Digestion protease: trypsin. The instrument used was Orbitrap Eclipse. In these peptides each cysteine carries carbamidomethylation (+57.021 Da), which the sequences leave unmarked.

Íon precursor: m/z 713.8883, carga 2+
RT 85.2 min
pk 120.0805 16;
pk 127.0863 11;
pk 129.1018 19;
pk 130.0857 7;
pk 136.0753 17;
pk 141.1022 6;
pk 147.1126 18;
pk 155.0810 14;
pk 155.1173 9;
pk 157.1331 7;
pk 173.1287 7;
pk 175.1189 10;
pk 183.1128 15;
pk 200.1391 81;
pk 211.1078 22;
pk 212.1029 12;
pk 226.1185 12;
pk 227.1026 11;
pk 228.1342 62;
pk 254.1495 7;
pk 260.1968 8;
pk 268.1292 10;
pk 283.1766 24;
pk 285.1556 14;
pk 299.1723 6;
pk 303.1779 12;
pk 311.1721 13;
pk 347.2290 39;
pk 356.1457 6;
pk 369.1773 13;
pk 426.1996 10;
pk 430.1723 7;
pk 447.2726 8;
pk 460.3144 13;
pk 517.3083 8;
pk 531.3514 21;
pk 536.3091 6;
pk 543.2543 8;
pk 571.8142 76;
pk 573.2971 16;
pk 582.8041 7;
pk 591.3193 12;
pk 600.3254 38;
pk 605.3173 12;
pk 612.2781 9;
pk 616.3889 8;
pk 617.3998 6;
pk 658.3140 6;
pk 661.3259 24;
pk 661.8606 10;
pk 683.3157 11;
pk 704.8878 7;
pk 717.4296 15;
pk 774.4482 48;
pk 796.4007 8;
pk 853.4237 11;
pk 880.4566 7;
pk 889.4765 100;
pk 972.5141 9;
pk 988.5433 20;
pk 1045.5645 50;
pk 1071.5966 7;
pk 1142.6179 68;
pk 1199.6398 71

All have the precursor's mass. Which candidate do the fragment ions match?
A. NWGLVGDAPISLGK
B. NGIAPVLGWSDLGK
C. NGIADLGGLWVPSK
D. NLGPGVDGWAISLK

Option D, NLGPGVDGWAISLK. Matched b and y ions: 1 for A, 5 for B, 5 for C and 16 for D.

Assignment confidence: 0.99
Fragment annotation:
889.4765 y(8)
200.1391 a(2)
571.8142 y(11)^2
1199.6398 y(12)
1142.6179 y(11)
228.1342 b(2)
1045.5645 y(10)
774.4482 y(7)
347.2290 y(3)
600.3254 y(12)^2
211.1078 b(2)-NH3
531.3514 y(5)
988.5433 y(9)
129.1018 y(1)-H2O
147.1126 y(1)
717.4296 y(6)
285.1556 b(3)
155.0810 internal-GP
311.1721 internal-GPGV
460.3144 y(4)
369.1773 internal-PGVD
591.3193 y(12)-H2O^2
212.1029 internal-GPG
127.0863 internal-GP-CO
426.1996 internal-PGVDG
268.1292 b(3)-NH3
612.2781 internal-PGVDGW
260.1968 y(2)
130.0857 y(1)-NH3
254.1495 internal-PGV
430.1723 internal-DGWA
704.8878 parent-H2O^2